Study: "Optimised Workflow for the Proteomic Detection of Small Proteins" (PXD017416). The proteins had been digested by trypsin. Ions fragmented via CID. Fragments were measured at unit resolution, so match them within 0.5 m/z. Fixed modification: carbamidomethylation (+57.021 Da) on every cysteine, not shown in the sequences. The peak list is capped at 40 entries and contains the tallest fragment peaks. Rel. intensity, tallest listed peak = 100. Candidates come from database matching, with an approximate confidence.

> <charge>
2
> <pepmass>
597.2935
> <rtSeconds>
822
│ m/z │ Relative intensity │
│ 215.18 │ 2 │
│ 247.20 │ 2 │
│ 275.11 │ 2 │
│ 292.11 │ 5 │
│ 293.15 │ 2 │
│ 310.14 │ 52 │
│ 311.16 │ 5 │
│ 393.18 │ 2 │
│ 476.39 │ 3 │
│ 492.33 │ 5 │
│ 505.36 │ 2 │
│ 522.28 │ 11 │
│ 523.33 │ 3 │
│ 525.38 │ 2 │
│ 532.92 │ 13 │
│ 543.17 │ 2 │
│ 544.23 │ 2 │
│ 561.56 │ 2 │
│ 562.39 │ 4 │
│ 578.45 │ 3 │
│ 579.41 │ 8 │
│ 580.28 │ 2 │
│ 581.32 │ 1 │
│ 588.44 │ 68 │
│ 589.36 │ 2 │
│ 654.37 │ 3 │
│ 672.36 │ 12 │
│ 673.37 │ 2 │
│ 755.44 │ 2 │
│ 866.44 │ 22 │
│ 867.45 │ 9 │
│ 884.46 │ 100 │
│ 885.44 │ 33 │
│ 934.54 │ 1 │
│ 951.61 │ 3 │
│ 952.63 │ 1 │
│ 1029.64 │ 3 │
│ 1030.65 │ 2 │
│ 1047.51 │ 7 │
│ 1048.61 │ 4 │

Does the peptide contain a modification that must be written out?
None.

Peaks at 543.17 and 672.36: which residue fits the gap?
The peaks are 129.19 apart, matching glutamate (E) with residue mass 129.04.

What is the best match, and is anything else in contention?
ELGSREPDYK
P(correct): 0.99

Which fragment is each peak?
{"y_2": 310.14, "y_4": 522.28, "y_8": 951.61, "y_8(2+)": 476.39, "y_9(2+)": 532.92, "b_5": 543.17, "b_6": 672.36, "b_8": 884.46, "y_2-18": 292.11, "y_4-17": 505.36, "b_6-18": 654.37, "b_8-18": 866.44, "a_2": 215.18, "parent-18(2+)": 588.44, "y_4 13C": 523.33, "b_6 13C": 673.37, "b_8 13C": 885.44, "y_8 13C": 952.63}

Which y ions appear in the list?
y2, y4, y8 and y9.

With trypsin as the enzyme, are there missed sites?
1, located after R5.

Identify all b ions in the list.
b5, b6 and b8.